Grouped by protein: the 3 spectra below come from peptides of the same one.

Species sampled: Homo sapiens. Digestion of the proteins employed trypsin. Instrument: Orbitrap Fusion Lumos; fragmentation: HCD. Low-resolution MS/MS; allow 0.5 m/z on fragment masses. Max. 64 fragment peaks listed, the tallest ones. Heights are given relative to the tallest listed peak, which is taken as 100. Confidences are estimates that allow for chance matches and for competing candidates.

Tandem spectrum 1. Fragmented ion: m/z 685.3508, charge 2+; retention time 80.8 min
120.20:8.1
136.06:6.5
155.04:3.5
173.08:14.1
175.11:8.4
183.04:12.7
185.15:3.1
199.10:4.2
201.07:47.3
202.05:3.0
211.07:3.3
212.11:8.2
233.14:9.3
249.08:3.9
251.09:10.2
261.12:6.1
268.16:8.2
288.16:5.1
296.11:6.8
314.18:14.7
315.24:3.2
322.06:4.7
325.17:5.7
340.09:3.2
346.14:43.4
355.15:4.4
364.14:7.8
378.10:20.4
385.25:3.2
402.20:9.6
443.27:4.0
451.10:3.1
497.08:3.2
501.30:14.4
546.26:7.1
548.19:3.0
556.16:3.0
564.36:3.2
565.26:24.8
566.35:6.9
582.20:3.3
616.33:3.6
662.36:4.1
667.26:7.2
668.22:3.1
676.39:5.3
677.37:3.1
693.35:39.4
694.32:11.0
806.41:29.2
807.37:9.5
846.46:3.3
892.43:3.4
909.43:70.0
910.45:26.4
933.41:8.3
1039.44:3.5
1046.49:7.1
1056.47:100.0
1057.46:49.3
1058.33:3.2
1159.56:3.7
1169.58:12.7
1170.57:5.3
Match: EAIFCIQYNIR
Conf.: high
Matched peaks:
175.11: y1
288.16: y2
402.20: y3
565.26: y4
693.35: y5
806.41: y6
909.43: y7
1056.47: y8
1169.58: y9
201.07: b2
314.18: b3
564.36: b5
385.25: y3-NH3
548.19: y4-NH3
892.43: y7-NH3
1039.44: y8-NH3
183.04: b2-H2O
296.11: b3-H2O
443.27: b4-H2O
546.26: b5-H2O
173.08: a2
120.20: F immonium
136.06: Y immonium
566.35: y4 13C
694.32: y5 13C
807.37: y6 13C
910.45: y7 13C
1057.46: y8 13C
1170.57: y9 13C

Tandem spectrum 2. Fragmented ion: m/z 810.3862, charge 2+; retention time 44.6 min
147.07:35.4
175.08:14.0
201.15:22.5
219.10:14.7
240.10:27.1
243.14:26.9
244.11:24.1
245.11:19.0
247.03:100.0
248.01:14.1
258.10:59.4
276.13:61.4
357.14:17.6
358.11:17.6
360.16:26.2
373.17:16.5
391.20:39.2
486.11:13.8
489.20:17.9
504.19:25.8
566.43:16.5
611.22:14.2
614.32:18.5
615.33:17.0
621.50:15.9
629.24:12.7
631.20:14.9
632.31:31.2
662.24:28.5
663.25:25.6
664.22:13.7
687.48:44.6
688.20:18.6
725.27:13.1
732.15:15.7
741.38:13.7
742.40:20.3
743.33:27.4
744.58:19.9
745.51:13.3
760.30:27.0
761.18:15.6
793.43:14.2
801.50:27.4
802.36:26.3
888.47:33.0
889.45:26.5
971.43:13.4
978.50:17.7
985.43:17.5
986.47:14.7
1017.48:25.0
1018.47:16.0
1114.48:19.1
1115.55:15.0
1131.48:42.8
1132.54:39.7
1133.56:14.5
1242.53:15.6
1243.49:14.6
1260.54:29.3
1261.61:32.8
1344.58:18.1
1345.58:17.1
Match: MDIENEKQQLDEK
Conf.: high
Matched peaks:
147.07: y1
276.13: y2
391.20: y3
504.19: y4
632.31: y5
760.30: y6
888.47: y7
1017.48: y8
1131.48: y9
566.43: y9^2
1260.54: y10
687.48: y11^2
247.03: b2
360.16: b3
489.20: b4
732.15: b6
1344.58: b11
258.10: y2-H2O
373.17: y3-H2O
614.32: y5-H2O
743.33: y6-NH3
1114.48: y9-NH3
1242.53: y10-H2O
971.43: b8-NH3
219.10: a2
801.50: precursor-H2O^2
761.18: y6 13C
1018.47: y8 13C
1115.55: y9-NH3 13C
1243.49: y10-H2O 13C
1345.58: b11 13C

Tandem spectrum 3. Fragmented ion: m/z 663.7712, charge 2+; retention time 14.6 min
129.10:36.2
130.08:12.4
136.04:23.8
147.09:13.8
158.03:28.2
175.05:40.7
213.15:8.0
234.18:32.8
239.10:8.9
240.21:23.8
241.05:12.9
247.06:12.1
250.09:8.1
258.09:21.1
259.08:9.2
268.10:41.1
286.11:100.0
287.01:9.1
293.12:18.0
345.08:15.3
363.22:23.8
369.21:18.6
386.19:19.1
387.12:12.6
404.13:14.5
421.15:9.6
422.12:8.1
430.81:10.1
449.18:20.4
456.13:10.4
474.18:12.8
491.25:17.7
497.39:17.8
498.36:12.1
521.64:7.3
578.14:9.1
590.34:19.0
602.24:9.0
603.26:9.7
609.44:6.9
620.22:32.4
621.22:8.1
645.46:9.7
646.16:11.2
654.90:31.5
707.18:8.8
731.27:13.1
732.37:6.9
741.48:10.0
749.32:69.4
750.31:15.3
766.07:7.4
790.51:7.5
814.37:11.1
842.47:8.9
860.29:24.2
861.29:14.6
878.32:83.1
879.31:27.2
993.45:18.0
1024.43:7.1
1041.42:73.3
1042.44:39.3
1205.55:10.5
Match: [+27.9949]-EQYEEEQESK
Conf.: fairly high
Matched peaks:
147.09: y1
234.18: y2
363.22: y3
491.25: y4
620.22: y5
749.32: y6
878.32: y7
1041.42: y8
521.64: y8^2
158.03: b1
286.11: b2
449.18: b3
578.14: b4
707.18: b5
129.10: y1-H2O
474.18: y4-NH3
602.24: y5-H2O
603.26: y5-NH3
731.27: y6-H2O
1024.43: y8-NH3
268.10: b2-H2O
258.09: a2
421.15: a3
654.90: precursor-H2O^2
136.04: Y immonium
621.22: y5 13C
750.31: y6 13C
879.31: y7 13C
1042.44: y8 13C

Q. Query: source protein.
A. Myosin-2 (MYH2, Q9UKX2).